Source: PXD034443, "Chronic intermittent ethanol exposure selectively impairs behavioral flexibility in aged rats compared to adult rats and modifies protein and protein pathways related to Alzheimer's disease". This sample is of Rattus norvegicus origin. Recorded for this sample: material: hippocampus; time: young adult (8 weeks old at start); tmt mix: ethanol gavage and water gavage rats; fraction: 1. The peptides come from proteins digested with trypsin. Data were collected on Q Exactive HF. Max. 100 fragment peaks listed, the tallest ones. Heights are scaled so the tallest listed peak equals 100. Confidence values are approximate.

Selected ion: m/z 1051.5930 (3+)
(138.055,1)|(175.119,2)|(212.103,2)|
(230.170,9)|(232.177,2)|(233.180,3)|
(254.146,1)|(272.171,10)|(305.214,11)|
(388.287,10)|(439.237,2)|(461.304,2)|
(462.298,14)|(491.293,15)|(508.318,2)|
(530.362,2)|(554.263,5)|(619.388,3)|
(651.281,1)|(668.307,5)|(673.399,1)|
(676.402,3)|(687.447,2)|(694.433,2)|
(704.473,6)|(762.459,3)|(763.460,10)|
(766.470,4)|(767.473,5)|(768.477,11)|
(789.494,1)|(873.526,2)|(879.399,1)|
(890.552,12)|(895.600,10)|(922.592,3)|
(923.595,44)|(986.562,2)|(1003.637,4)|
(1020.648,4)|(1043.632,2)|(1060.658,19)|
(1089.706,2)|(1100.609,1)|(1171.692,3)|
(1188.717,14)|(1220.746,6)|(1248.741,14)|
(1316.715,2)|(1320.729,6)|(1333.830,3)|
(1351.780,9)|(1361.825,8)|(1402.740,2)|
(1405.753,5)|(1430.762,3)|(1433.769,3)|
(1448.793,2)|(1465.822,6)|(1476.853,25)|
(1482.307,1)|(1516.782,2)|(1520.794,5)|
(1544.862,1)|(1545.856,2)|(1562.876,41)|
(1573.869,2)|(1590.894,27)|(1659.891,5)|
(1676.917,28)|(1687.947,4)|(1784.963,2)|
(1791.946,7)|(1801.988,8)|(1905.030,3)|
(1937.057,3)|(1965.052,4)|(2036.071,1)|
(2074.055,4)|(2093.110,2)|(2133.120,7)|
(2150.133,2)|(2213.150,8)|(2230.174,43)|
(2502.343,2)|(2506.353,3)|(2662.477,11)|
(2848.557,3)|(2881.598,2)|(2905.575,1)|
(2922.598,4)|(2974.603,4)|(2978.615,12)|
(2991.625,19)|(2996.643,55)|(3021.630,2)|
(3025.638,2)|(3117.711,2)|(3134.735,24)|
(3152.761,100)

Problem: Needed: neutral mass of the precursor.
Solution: Neutral mass = 3 × (m/z − 1.00728) = 3151.757 Da.

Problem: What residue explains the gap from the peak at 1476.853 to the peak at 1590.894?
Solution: The spacing comes out at 114.041. That corresponds to asparagine (N), residue mass 114.043.

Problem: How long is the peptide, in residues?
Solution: A total of 18 residues.

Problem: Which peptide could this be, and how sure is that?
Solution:
  [TMTpro]-WK[TMTpro]PPMIDNPNYQGIWK[TMTpro]PR: almost certain, 99%

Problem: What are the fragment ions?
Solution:
| m/z | ion |
|---|---|
| 175.119 | y1 |
| 212.103 | internal NP |
| 272.171 | y2 |
| 305.214 | tag ion |
| 439.237 | internal PPMI |
| 462.298 | b2 2+ |
| 491.293 | b1 |
| 530.362 | internal K[TMTpro]P |
| 554.263 | internal PPMID |
| 619.388 | internal WK[TMTpro] |
| 668.307 | internal PPMIDN |
| 687.447 | y3-NH3 |
| 704.473 | y3 |
| 789.494 | internal GIWK[TMTpro] |
| 873.526 | y4-NH3 |
| 890.552 | y4 |
| 895.600 | a2 |
| 923.595 | b2 |
| 1003.637 | y5 |
| 1020.648 | b3 |
| 1043.632 | y6-NH3 |
| 1060.658 | y6 |
| 1171.692 | y7-NH3 |
| 1188.717 | y7 |
| 1220.746 | a5 |
| 1248.741 | b5 |
| 1333.830 | a6 |
| 1351.780 | y8 |
| 1361.825 | b6 |
| 1448.793 | y9-NH3 |
| 1465.822 | y9 |
| 1476.853 | b7 |
| 1545.856 | y10-NH3 |
| 1562.876 | y10 |
| 1573.869 | b8-NH3 |
| 1590.894 | b8 |
| 1659.891 | y11-NH3 |
| 1676.917 | y11 |
| 1687.947 | b9 |
| 1784.963 | b10-NH3 |
| 1791.946 | y12 |
| 1801.988 | b10 |
| 1905.030 | y13 |
| 1937.057 | a11 |
| 1965.052 | b11 |
| 2036.071 | y14 |
| 2093.110 | b12 |
| 2133.120 | y15 |
| 2150.133 | b13 |
| 2213.150 | y16-NH3 |
| 2230.174 | y16 |
| 2662.477 | y17 |
| 2881.598 | b16 |
| 3152.761 | parent |

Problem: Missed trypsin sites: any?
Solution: There are none.

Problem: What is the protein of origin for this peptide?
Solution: Calnexin (Canx, P35565), residues 384 to 401.